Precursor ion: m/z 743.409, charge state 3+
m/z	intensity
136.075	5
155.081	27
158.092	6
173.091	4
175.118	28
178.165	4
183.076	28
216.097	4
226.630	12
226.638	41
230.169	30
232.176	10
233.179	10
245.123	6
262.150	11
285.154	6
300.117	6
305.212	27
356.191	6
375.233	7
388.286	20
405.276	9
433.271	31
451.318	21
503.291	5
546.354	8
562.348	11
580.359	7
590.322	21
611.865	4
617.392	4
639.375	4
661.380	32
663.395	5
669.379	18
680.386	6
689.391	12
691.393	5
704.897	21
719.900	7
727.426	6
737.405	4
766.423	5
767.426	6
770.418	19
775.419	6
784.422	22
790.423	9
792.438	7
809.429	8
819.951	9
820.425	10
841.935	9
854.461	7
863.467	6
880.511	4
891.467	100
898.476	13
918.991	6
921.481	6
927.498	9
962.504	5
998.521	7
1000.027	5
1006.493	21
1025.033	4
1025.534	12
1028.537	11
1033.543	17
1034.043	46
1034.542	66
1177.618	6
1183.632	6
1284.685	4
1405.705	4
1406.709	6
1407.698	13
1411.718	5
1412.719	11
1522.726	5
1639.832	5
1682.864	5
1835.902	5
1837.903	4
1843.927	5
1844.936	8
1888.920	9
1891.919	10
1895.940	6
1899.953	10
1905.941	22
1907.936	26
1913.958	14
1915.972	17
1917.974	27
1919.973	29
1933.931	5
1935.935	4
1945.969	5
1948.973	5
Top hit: [+304.2071]-QLDEK[+304.2071]DAMVSQLSR [very high]
Elemental formula: C82[13C]14H164N22[15N]4O31S | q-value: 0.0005 | Neutral mass: 2227.205 Da | Residues the ladder does not order: none
Peak assignments: {"175.118": "y1", "262.150": "y2", "375.233": "y3", "503.291": "y4", "590.322": "y5", "689.391": "y6", "820.425": "y7", "891.467": "y8", "1006.493": "y9", "719.900": "y10++", "784.422": "y11++", "1682.864": "y12", "841.935": "y12++", "898.476": "y13++", "433.271": "b1", "546.354": "b2", "661.380": "b3", "790.423": "b4", "611.865": "b5++", "669.379": "b6++", "704.897": "b7++", "770.418": "b8++", "819.951": "b9++", "863.467": "b10++", "927.498": "b11++", "158.092": "y1-NH3", "245.123": "y2-NH3", "775.419": "y11-H2O++", "854.461": "b10-H2O++", "405.276": "a1", "737.405": "prec-H2O+++", "305.212": "intact tag"}

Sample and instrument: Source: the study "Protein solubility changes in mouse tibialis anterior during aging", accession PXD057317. Derived from Mus musculus. Recorded for this sample: material: tibialis anterior muscle; fraction: 54. Protease used: trypsin. Which instrument and fragmentation? Orbitrap Exploris 480 and HCD.